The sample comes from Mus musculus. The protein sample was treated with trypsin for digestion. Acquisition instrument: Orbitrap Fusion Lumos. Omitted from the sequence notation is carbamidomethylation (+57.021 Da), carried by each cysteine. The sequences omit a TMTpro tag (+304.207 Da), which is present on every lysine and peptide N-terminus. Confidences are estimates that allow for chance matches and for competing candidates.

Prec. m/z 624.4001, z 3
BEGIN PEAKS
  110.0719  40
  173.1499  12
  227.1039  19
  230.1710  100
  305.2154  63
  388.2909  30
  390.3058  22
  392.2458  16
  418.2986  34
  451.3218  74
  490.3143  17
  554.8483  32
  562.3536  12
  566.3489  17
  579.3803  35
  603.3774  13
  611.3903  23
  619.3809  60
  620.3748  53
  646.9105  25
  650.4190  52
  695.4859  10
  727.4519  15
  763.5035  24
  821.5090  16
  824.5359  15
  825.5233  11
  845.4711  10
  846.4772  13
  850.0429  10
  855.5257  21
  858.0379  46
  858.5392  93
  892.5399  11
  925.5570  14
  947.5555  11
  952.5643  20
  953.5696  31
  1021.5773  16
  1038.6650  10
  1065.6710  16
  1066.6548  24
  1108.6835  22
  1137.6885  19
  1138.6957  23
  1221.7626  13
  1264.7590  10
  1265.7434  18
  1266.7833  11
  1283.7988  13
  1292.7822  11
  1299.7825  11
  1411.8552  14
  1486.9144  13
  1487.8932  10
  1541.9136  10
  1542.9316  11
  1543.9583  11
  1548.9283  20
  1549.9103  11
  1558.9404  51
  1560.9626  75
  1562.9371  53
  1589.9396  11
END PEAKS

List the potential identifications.
LKEELAQK (confidence 0.99)

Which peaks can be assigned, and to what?
y1 (451.3218), y2 (579.3803), y3 (650.4190), y4 (763.5035), y5 (892.5399), y6 (1021.5773), y7^2+ (727.4519), b1 (418.2986), b4 (1108.6835), b4^2+ (554.8483), b5 (1221.7626), b5^2+ (611.3903), b6^2+ (646.9105), y2-17 (562.3536), a1 (390.3058), intact tag (305.2154)

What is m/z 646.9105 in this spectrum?
m/z 646.9105 corresponds to b6^2+, i.e. the first 6 residues (LKEELA), charge 2+.

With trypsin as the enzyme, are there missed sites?
The peptide has 1, after K2.

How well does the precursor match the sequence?
Theory gives m/z 624.3976; the error is then +4.0 ppm.

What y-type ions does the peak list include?
y1, y2, y3, y4, y5, y6 and y7.